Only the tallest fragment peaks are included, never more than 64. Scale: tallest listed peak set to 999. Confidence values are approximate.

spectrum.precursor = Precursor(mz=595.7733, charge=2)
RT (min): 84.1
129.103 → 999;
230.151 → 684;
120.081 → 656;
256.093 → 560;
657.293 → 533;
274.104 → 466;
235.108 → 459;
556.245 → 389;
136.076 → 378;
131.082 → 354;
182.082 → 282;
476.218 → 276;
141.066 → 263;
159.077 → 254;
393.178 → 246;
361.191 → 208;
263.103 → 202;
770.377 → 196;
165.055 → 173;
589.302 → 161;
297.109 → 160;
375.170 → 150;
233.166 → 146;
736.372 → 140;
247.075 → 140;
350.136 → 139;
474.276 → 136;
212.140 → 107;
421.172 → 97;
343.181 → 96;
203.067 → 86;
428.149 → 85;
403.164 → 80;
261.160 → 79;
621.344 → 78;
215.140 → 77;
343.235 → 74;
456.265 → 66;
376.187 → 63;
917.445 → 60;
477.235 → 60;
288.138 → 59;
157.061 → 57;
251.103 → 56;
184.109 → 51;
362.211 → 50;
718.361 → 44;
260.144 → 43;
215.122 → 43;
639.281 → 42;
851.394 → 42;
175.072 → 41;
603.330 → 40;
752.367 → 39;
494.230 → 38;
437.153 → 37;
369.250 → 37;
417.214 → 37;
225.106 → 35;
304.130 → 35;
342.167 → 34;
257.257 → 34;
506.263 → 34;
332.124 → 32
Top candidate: ASDFITKMDY
Chance of being right: 0.99
Elemental formula: C53H79N11O18S
Calculated mass: 1189.5325 Da
Precursor mass error: -0.4 ppm
Share of listed intensity explained: 78%
From protein: Gelsolin (GSN, P06396)
Position in protein: 362-371
Measured neutral mass: 1189.532 Da
Annotated peaks:
| m/z | ion |
|---|---|
| 120.081 | immonium F |
| 131.082 | a2 |
| 136.076 | immonium Y |
| 141.066 | b2-18 |
| 159.077 | b2 |
| 175.072 | internal-SD-28 |
| 182.082 | y1 |
| 203.067 | internal-SD |
| 212.140 | internal-TK-18 |
| 215.140 | internal-IT |
| 230.151 | internal-TK |
| 233.166 | internal-FI-28 |
| 235.108 | internal-DF-28 |
| 247.075 | internal-MD |
| 256.093 | b3-18 |
| 260.144 | internal-KM |
| 261.160 | internal-FI |
| 263.103 | internal-DF |
| 274.104 | b3 |
| 297.109 | y2 |
| 332.124 | internal-SDF-18 |
| 343.181 | internal-TKM-18 |
| 343.235 | internal-ITK |
| 350.136 | internal-SDF |
| 361.191 | internal-TKM |
| 362.211 | internal-FIT |
| 375.170 | internal-KMD |
| 376.187 | internal-DFI |
| 393.178 | a4 |
| 403.164 | b4-18 |
| 421.172 | b4 |
| 428.149 | y3 |
| 474.276 | internal-ITKM |
| 476.218 | internal-TKMD |
| 477.235 | internal-DFIT |
| 556.245 | y4 |
| 639.281 | y5-18 |
| 657.293 | y5 |
| 752.367 | y6-18 |
| 770.377 | y6 |
| 917.445 | y7 |

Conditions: The sample was prepared from Homo sapiens. Proteogenomic study of the MHC class I immunopeptidome of primary non-small cell lung cancer tumors, using sample-specific RNA-seq databases to identify MHC I-associated peptides and classify them as mutated or unmutated tumor antigens. All runs are tumor samples from individual patients, some injected twice, with no treatment or control groups. Experimental condition: material: lung tumor tissue; clinical group: non-small cell lung carcinoma; extract: MHC class I immunoprecipitation (W6/32), eluted peptides. The peptides were measured without protease digestion. Instrument: orbitrap.